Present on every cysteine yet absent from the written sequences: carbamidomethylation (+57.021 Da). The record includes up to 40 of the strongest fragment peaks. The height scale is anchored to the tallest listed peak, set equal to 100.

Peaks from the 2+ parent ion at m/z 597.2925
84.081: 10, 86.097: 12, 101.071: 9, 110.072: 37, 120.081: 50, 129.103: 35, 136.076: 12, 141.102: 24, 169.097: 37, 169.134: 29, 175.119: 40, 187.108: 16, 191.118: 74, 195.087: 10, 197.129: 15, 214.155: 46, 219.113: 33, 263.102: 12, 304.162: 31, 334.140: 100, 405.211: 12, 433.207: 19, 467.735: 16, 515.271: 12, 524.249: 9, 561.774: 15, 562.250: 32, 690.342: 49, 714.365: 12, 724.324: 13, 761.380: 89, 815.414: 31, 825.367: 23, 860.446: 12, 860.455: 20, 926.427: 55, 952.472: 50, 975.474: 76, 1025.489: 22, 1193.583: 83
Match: AFDVAKEEER, very strong, 99%
Mods: none
Monoisotopic mass: 1192.5724 Da
Error: -1.6 ppm
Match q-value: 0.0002
Observed mass: 1192.570 Da
Residues whose order the peaks leave open: none
Labelled peaks: 334.140 [b3], 761.380 [b7], 1193.583 [precursor], 975.474 [y8], 191.118 [a2], 120.081 [imm(F)], 690.342 [y5], 175.119 [y1], 219.113 [b2], 562.250 [y4], 304.162 [y2], 433.207 [b4], 561.774 [y9 2+], 263.102 [int. FD], 405.211 [a4], 860.446 [y7], 84.081 [imm(K-NH3)]

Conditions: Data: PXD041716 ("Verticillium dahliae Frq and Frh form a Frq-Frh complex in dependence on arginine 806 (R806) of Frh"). The specimen is from Verticillium dahliae JR2. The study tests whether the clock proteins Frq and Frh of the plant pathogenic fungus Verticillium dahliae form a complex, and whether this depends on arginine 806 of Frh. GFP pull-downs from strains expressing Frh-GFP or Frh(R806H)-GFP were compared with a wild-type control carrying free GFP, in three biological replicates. Mycelia grown 2 days in simulated xylem medium in light; GFP-trap pull-down; chloroform-methanol extraction; trypsin digestion with RapiGest; StageTip cleanup; LC-MS/MS on Q Exactive HF (HCD); MaxQuant/Perseus label-free analysis. The sample: strain: JR2; material: mycelium; medium: simulated xylem medium; time: 2 days; extract: GFP pull-down eluate. The proteins underwent trypsin digestion. Measurements were performed with Q Exactive HF as the instrument. Where isotope peaks gave a fragment's charge, it was converted to its singly charged m/z.